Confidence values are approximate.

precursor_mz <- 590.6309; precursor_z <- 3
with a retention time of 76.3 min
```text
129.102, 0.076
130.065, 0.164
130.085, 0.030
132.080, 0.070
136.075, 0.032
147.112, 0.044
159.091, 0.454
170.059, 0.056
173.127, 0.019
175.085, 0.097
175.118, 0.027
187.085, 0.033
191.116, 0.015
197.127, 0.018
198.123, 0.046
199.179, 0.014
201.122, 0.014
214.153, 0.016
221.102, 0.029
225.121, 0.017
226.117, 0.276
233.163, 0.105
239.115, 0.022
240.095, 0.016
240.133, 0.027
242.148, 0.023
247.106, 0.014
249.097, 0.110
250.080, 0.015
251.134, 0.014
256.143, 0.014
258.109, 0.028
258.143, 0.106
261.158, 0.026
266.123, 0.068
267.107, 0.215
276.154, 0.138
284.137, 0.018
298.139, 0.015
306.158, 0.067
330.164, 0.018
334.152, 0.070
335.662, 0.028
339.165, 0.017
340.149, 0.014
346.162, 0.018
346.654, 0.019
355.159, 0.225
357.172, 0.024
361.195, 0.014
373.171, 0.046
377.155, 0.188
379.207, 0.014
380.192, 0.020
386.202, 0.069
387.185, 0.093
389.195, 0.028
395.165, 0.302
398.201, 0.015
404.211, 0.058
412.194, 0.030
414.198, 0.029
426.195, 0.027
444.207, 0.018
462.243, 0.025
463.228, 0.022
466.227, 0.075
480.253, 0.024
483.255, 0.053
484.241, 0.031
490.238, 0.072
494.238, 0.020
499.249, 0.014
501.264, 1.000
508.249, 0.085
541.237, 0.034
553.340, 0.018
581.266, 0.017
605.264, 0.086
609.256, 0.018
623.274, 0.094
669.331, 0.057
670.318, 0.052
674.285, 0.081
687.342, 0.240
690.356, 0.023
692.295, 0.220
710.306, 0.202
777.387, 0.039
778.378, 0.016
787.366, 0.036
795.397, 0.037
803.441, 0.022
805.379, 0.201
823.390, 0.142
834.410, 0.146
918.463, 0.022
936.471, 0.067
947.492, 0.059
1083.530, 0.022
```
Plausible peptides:
#1 EHQIDSILFWPQEK, high, 99%
Modifications: none
Calculated monoisotopic mass: 1768.8784 Da
Error: -4.3 ppm
Cleavages seen: 12 of 13
From protein: Putative Carboxymethylenebutenolidase (NITMOv2_2241, A0A0K2GDG4)
Protein positions: 46-59
Taxon: Nitrospira moscoviensis
Neutral mass: 1768.871 Da
Stretches of unproven order: E1-H2
What each peak is: {"129.102": "y1-H2O", "130.085": "y1-NH3", "147.112": "y1", "159.091": "immonium W", "173.127": "int SI-CO", "198.123": "int PQ-CO", "201.122": "int SI", "214.153": "int QI-CO", "226.117": "int PQ", "233.163": "int LF-CO", "239.115": "a2", "242.148": "int QI", "249.097": "b2-H2O", "251.134": "y4++", "256.143": "int WP-CO", "258.143": "y2-H2O", "261.158": "int LF", "266.123": "int HQ", "267.107": "b2", "276.154": "y2", "284.137": "int WP", "306.158": "int FW-CO", "334.152": "int FW", "335.662": "y5-NH3++", "346.654": "b6-H2O++", "355.159": "int PQE", "357.172": "int QID", "377.155": "b3-H2O", "379.207": "int HQI", "386.202": "y3-H2O", "387.185": "y3-NH3", "395.165": "b3", "404.211": "y3", "412.194": "b7++", "444.207": "int QIDS", "480.253": "a4", "483.255": "y4-H2O", "484.241": "y4-NH3", "490.238": "b4-H2O", "501.264": "y4", "508.249": "b4", "541.237": "int WPQE", "605.264": "b5-H2O", "623.274": "b5", "669.331": "y5-H2O", "670.318": "y5-NH3", "687.342": "y5", "692.295": "b6-H2O", "710.306": "b6", "795.397": "a7", "805.379": "b7-H2O", "823.390": "b7", "834.410": "y6", "918.463": "b8-H2O", "936.471": "b8", "947.492": "y7"}

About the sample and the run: Source organism: Nitrospira moscoviensis. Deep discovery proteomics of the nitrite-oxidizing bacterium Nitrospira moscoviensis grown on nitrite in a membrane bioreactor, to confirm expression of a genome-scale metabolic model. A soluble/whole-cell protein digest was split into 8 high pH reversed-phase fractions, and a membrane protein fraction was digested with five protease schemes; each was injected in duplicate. Recorded for this sample: run type: fraction series; strain: M-1; genome: NZ_CP011801.1; material: cells; medium: NOB mineral salts medium with nitrite; setting: membrane bioreactor, steady state; extract: soluble protein fraction, high pH reversed-phase fractionated; fraction: high pH fraction 6. Protein digestion was performed with trypsin. Acquisition was done on Q Exactive.